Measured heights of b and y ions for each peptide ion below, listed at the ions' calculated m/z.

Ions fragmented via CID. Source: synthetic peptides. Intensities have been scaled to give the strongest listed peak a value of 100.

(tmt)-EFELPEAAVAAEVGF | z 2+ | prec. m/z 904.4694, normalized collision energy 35
322.176;5 y3 / 359.213;10 b1 / 451.219;15 y4 / 506.281;15 b2 / 522.256;15 y5 / 593.293;40 y6 / 635.324;15 b3 / 692.361;60 y7 / 748.408;100 b4 / 763.398;20 y8 /
834.436;5 y9 / 845.461;10 b5 / 974.503;5 b6 / 1045.540;15 b7 / 1060.531;50 y11 / 1116.578;50 b8 / 1173.615;10 y12 / 1215.646;95 b9 / 1286.683;35 b10 / 1357.720;35 b11 /
1486.763;15 b12

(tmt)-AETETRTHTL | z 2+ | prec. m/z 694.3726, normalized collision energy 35
233.150;1 y2 / 301.207;17 b1 / 370.208;3 y3 / 429.227;2 y7++ / 430.250;29 b2 / 459.248;14 b6++ / 471.256;6 y4 / 479.751;2 y8++ / 509.772;8 b7++ / 531.298;12 b3 /
544.273;3 y9++ / 578.301;40 b8++ / 627.357;11 y5 / 628.825;39 b9++ / 660.340;99 b4 / 728.405;100 y6 / 761.388;5 b5 / 857.448;14 y7 / 917.489;12 b6 / 958.495;38 y8 /
1018.537;5 b7 / 1087.538;20 y9 / 1155.596;2 b8

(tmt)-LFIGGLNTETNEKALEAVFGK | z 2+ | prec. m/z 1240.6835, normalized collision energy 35
490.323;16 b2 / 603.407;19 b3 / 660.428;8 b4 / 717.450;8 b5 / 718.375;3 y13++ / 830.534;11 b6 / 910.973;3 y17++ / 944.577;11 b7 / 980.533;38 b16++ / 1045.624;100 b8 /
1065.586;8 b18++ / 1174.667;11 b9 / 1205.652;3 y11 / 1306.700;8 y12 / 1435.743;5 y13 / 1536.790;5 y14 / 1650.833;8 y15 / 1820.939;5 y17 / 1877.960;14 y18 / 1991.044;5 y19

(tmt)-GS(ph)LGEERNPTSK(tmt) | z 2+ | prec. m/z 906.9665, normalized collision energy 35
287.192;5 b1 / 376.276;33 y1 / 454.190;12 b2 / 463.308;23 y2 / 466.280;5 y6++ / 519.745;3 b7++ / 530.801;11 y7++ / 564.355;3 y3 / 567.274;4 b3 / 576.766;2 b8++ /
595.322;5 y8++ / 623.833;5 y9++ / 624.296;3 b4 / 625.292;5 b9++ / 661.408;93 y4 / 675.816;3 b10++ / 680.375;25 y10++ / 719.332;38 b11++ / 753.338;46 b5 / 763.874;17 y11++ /
775.451;56 y5 / 882.381;39 b6 / 931.552;65 y6 / 1038.482;21 b7 / 1060.595;100 y7 / 1152.525;43 b8 / 1189.637;8 y8 / 1246.659;29 y9 / 1249.578;3 b9 / 1359.743;37 y10 /
1437.657;5 b11 / 1526.741;3 y11

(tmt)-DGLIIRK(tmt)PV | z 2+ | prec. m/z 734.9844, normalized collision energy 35
345.197;5 b1 / 402.219;1 b2 / 515.303;4 b3 / 562.889;100 y8++ / 572.397;3 y3 / 627.919;6 b7++ / 628.387;10 b4 / 676.445;3 b8++ / 728.498;2 y4 / 741.471;2 b5 /
841.582;3 y5 / 897.572;3 b6 / 954.666;3 y6 / 1124.772;8 y8

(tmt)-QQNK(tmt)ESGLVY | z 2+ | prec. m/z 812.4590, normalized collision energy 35
358.229;3 b1 / 486.287;2 b2 / 543.819;13 b5++ / 587.335;8 b6++ / 600.330;2 b3 / 615.846;15 b7++ / 672.388;92 b8++ / 721.922;100 b9++ / 957.588;2 b4 / 1024.588;3 y7 /
1086.631;2 b5 / 1138.631;2 y8 / 1266.689;2 y9

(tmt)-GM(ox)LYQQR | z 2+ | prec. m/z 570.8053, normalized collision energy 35
175.119;22 y1 / 287.192;19 b1 / 303.178;8 y2 / 354.195;6 y5++ / 431.236;16 y3 / 434.227;17 b2 / 547.311;61 b3 / 594.299;28 y4 / 707.383;29 y5 / 710.374;100 b4 /
838.433;60 b5 / 854.419;9 y6 / 966.492;56 b6

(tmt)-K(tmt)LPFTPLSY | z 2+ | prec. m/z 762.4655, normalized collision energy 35
269.113;3 y2 / 472.820;21 b4++ / 479.250;21 y4 / 523.344;66 b5++ / 571.871;4 b6++ / 580.298;6 y5 / 587.428;22 b1 / 628.413;100 b7++ / 671.929;93 b8++ / 700.512;32 b2 /
824.419;11 y7 / 937.503;6 y8 / 944.633;16 b4 / 1045.681;57 b5 / 1255.818;2 b7

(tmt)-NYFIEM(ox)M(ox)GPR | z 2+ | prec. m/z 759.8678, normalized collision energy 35
272.172;2 y2 / 312.136;6 y5++ / 329.193;10 y3 / 344.213;32 b1 / 376.657;33 y6++ / 433.199;4 y7++ / 476.229;5 y4 / 506.733;35 y8++ / 507.276;48 b2 / 588.265;15 y9++ /
623.264;38 y5 / 654.345;57 b3 / 752.307;20 y6 / 767.429;28 b4 / 865.391;17 y7 / 896.472;100 b5 / 1012.459;47 y8 / 1043.507;20 b6 / 1175.522;26 y9 / 1190.542;9 b7 /
1247.564;9 b8 / 1344.617;30 b9

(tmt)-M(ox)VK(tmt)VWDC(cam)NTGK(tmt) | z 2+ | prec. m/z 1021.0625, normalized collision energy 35
376.276;2 y1 / 377.206;2 b1 / 433.297;6 y2 / 476.274;2 b2 / 534.345;4 y3 / 617.357;2 b6++ / 648.388;4 y4 / 754.394;2 b8++ / 783.429;8 y9++ / 804.918;2 b9++ /
808.418;100 y5 / 833.532;23 b3 / 923.445;14 y6 / 932.600;12 b4 / 1109.525;23 y7 / 1118.680;7 b5 / 1208.593;13 y8 / 1233.707;54 b6 / 1507.780;4 b8 / 1565.851;6 y9 /
1608.828;3 b9 / 1664.919;5 y10 / 1665.849;6 b10

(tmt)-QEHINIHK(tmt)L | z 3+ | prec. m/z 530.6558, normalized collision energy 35
312.669;13 b3++ / 313.713;23 y3++ / 358.229;1 b1 / 369.211;10 b4++ / 370.255;6 y4++ / 426.232;62 b5++ / 427.276;18 y5++ / 482.774;22 b6++ / 483.819;19 y6++ / 487.271;100 b2 /
489.360;25 y2 / 551.304;16 b7++ / 552.348;12 y7++ / 616.869;2 y8++ / 624.330;20 b3 / 626.419;32 y3 / 737.414;10 b4 / 739.503;8 y4 / 851.457;3 b5 / 853.546;6 y5 /
964.541;6 b6 / 966.630;2 y6

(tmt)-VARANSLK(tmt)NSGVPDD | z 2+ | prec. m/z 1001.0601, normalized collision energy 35
346.124;2 y3 / 556.377;2 b3 / 627.414;1 b4 / 649.919;7 b8++ / 706.941;8 b9++ / 741.457;6 b5 / 750.457;9 b10++ / 778.967;46 b11++ / 801.426;2 y13++ / 828.489;92 b6 /
877.028;4 b13++ / 934.541;100 b14++ / 941.573;4 b7 / 1060.547;2 y8 / 1260.663;1 y10 / 1298.831;2 b8 / 1445.743;1 y12 / 1556.927;1 b11 / 1655.996;3 b12